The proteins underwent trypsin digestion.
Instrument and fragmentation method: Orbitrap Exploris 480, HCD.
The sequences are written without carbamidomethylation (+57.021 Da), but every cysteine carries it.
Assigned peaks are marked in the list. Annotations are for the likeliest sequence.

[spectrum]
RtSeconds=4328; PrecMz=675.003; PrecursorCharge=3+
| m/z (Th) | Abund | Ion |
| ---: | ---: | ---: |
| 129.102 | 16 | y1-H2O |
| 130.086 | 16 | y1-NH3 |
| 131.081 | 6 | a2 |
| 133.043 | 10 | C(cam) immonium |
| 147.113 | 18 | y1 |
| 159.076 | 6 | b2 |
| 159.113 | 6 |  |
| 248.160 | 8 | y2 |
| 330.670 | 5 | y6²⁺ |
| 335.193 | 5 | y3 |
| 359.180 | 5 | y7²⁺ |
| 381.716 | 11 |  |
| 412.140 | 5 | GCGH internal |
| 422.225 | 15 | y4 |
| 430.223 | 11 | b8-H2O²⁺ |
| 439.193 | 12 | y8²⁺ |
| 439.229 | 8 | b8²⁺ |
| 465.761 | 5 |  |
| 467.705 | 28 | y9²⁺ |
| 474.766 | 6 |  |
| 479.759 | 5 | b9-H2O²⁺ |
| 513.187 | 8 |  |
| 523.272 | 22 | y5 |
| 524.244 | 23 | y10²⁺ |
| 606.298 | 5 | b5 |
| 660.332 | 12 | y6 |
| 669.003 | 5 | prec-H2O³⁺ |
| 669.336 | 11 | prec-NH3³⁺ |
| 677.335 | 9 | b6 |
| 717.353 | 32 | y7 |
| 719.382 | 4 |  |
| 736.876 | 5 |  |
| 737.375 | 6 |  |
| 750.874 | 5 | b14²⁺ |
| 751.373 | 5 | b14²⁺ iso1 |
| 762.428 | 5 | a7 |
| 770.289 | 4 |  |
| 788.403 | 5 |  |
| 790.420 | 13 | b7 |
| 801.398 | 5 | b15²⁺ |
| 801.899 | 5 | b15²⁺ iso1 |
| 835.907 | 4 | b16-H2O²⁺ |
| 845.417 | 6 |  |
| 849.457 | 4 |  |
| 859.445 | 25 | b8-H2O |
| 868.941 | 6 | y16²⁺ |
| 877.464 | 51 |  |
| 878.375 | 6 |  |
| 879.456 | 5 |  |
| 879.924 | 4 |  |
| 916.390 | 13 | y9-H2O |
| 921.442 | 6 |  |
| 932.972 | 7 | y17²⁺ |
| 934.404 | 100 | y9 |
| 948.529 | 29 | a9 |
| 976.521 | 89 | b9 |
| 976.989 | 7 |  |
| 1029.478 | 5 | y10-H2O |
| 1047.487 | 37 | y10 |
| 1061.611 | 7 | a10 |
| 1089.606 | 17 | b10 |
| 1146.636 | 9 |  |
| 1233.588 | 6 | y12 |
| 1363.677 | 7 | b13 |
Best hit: ASQYRALSVLGCGHTSSTK (near certain)
Chemical formula: C84H139N27O29S
Calculated mass: 2021.9953 Da
Measured neutral mass: 2021.987 Da
Order not shown by the fragments: A1-S2, Y4-R5